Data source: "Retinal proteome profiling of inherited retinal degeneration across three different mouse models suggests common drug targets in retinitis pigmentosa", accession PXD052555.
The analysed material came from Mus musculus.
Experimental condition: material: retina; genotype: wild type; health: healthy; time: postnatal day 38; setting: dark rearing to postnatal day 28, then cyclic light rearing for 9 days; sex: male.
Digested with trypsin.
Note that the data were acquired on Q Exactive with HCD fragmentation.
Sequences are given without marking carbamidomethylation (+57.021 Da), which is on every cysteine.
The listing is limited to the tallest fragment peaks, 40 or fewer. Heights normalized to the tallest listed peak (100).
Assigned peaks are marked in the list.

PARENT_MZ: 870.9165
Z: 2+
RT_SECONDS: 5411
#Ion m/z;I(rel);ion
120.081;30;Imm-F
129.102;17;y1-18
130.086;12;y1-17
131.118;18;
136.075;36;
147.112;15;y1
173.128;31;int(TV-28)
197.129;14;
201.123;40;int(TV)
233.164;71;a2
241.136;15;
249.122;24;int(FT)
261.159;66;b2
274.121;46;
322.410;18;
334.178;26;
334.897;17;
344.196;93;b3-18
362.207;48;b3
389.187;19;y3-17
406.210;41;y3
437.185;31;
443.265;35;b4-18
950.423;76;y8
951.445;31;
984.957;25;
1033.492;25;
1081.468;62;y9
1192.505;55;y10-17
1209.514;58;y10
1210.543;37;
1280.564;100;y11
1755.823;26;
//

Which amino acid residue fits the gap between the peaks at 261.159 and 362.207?
They sit 101.048 apart, and that matches threonine (T) (residue mass 101.048).

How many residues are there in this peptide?
A total of 15 residues.

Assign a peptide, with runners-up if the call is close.
IFTVAQMDDNSIQMK
Conf.: confident, 99%

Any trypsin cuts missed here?
The peptide contains none.